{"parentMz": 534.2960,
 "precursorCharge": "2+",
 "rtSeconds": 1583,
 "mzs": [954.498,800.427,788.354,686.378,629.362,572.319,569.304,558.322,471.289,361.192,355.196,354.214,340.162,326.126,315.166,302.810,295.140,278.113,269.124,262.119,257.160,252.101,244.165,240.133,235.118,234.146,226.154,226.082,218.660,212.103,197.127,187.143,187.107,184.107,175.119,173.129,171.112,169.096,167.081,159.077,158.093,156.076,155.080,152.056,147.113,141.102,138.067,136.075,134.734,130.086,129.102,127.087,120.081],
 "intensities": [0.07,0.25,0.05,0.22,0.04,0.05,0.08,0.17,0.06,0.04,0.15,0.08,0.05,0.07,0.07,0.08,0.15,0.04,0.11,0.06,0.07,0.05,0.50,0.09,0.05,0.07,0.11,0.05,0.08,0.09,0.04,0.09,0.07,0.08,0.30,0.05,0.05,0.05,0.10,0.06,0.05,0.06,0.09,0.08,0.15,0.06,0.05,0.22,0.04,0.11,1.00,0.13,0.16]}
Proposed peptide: IGPNGASVQPK (confidence 0.99)
Modified residues: none | Calculated monoisotopic mass: 1066.5771 Da | Mass error: +0.3 ppm | Backbone bonds with an ion: 9 of 10 | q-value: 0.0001 | Neutral mass: 1066.577 Da | Residues the ladder does not order: V8-Q9
Labelled peaks:
ion	m/z
y1	147.113
y2	244.165
y4	471.289
y5	558.322
y6	629.362
y7	686.378
y8	800.427
y10	954.498
b2	171.112
y1-H2O	129.102
y1-NH3	130.086
y2-H2O	226.154
y3-H2O	354.214
y3-NH3	355.196
internal GPN	269.124
internal SVQ	315.166
internal PNGA	340.162

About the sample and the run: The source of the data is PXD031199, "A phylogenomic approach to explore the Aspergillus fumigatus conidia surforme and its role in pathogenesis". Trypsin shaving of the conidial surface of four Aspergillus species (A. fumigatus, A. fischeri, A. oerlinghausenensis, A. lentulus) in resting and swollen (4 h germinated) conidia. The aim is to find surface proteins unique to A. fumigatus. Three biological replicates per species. The sample: material: conidial surface peptides (trypsin shaving); medium: potato dextrose agar. Proteolysis: trypsin. Mass spectrometer used: Q Exactive HF.